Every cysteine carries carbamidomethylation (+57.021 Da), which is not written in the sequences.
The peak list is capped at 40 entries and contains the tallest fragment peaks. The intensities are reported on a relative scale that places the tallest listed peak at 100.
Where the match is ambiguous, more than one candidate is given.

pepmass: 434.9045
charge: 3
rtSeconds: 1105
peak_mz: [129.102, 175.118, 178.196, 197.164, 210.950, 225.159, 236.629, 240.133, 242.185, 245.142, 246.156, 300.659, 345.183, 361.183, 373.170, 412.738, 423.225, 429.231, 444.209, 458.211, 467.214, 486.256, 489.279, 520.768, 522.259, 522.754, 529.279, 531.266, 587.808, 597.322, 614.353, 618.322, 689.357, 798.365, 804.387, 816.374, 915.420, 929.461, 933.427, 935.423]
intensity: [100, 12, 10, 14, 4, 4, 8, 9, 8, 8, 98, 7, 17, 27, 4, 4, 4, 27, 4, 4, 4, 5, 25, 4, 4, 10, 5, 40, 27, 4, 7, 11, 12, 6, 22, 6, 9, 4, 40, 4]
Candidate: KLSEGDGAEKLR - probable
Mods: none | Monoisotopic mass: 1301.6939 Da | Explained intensity: 23% | Bond coverage: 5 of 11 | From protein: Glucagon-like peptide 2 receptor (GLP2R, O95838) | Protein positions: 480-491
Identified fragments: {"y1": 175.118, "b2-NH3": 225.159, "b2": 242.185, "y8++": 423.225, "parent-NH3+++": 429.231, "b9++": 444.209, "y10-H2O++": 522.259, "y10-NH3++": 522.754, "y10++": 531.266, "y11++": 587.808}

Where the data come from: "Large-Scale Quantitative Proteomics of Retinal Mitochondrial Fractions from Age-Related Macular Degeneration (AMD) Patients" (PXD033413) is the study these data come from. The sample was prepared from Homo sapiens. Sample conditions: material: retinal pigment epithelium, organelle-enriched fraction; clinical group: no AMD (Minnesota Grading System stage 1). Proteins were subjected to digestion with trypsin. Instrument: Orbitrap Fusion Lumos.